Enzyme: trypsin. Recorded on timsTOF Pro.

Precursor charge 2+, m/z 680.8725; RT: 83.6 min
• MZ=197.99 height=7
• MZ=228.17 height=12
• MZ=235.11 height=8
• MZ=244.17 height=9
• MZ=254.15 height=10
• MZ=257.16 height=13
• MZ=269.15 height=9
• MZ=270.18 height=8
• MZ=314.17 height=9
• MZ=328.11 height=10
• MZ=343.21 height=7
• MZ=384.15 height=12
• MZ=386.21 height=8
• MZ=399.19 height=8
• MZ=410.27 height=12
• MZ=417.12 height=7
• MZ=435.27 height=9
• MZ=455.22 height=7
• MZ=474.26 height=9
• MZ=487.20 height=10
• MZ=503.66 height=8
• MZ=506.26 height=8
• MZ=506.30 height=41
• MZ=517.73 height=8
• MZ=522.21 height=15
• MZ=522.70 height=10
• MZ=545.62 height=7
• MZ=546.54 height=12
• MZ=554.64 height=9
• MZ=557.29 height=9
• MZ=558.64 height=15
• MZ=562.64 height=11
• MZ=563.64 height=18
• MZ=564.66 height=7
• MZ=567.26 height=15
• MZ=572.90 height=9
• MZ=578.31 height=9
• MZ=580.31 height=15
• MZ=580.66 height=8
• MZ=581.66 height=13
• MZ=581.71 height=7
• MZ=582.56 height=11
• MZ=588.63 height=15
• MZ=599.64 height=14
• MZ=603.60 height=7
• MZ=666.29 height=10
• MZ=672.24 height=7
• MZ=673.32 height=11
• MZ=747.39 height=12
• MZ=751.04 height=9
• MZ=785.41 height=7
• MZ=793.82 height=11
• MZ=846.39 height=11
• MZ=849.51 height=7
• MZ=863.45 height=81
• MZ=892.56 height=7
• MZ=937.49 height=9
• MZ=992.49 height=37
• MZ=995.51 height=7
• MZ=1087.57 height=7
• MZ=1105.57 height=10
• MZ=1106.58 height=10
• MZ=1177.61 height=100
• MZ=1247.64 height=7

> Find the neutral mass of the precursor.
1359.730 Da = 2 × (m/z − 1.00728).

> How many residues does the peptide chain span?
Peptide length = 12 residues.

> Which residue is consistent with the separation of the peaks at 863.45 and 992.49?
The difference is 129.04, which corresponds to glutamate (E), residue mass 129.04.

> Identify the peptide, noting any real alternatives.
IAALEDELAFLR
How sure: 99%
Alternatives: none

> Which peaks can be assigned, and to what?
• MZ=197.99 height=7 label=unknown
• MZ=228.17 height=12 label=unknown
• MZ=235.11 height=8 label=unknown
• MZ=244.17 height=9 label=unknown
• MZ=254.15 height=10 label=unknown
• MZ=257.16 height=13 label=unknown
• MZ=269.15 height=9 label=unknown
• MZ=270.18 height=8 label=unknown
• MZ=314.17 height=9 label=int ALE
• MZ=328.11 height=10 label=unknown
• MZ=343.21 height=7 label=unknown
• MZ=384.15 height=12 label=unknown
• MZ=386.21 height=8 label=unknown
• MZ=399.19 height=8 label=unknown
• MZ=410.27 height=12 label=unknown
• MZ=417.12 height=7 label=unknown
• MZ=435.27 height=9 label=y3
• MZ=455.22 height=7 label=unknown
• MZ=474.26 height=9 label=unknown
• MZ=487.20 height=10 label=unknown
• MZ=503.66 height=8 label=unknown
• MZ=506.26 height=8 label=unknown
• MZ=506.30 height=41 label=y4
• MZ=517.73 height=8 label=unknown
• MZ=522.21 height=15 label=unknown
• MZ=522.70 height=10 label=unknown
• MZ=545.62 height=7 label=unknown
• MZ=546.54 height=12 label=unknown
• MZ=554.64 height=9 label=unknown
• MZ=557.29 height=9 label=unknown
• MZ=558.64 height=15 label=unknown
• MZ=562.64 height=11 label=unknown
• MZ=563.64 height=18 label=unknown
• MZ=564.66 height=7 label=unknown
• MZ=567.26 height=15 label=unknown
• MZ=572.90 height=9 label=unknown
• MZ=578.31 height=9 label=unknown
• MZ=580.31 height=15 label=unknown
• MZ=580.66 height=8 label=unknown
• MZ=581.66 height=13 label=unknown
• MZ=581.71 height=7 label=unknown
• MZ=582.56 height=11 label=unknown
• MZ=588.63 height=15 label=unknown
• MZ=599.64 height=14 label=unknown
• MZ=603.60 height=7 label=unknown
• MZ=666.29 height=10 label=unknown
• MZ=672.24 height=7 label=unknown
• MZ=673.32 height=11 label=unknown
• MZ=747.39 height=12 label=unknown
• MZ=751.04 height=9 label=unknown
• MZ=785.41 height=7 label=unknown
• MZ=793.82 height=11 label=unknown
• MZ=846.39 height=11 label=unknown
• MZ=849.51 height=7 label=unknown
• MZ=863.45 height=81 label=y7
• MZ=892.56 height=7 label=unknown
• MZ=937.49 height=9 label=unknown
• MZ=992.49 height=37 label=y8
• MZ=995.51 height=7 label=unknown
• MZ=1087.57 height=7 label=y9-H2O
• MZ=1105.57 height=10 label=y9
• MZ=1106.58 height=10 label=y9 M+1
• MZ=1177.61 height=100 label=unknown
• MZ=1247.64 height=7 label=y11

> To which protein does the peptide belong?
Mitochondrial fission regulator 2 (MTFR2, Q58CR1), residues 157 to 168.

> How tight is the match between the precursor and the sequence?
Calculated m/z: 680.8772; error: -6.9 ppm.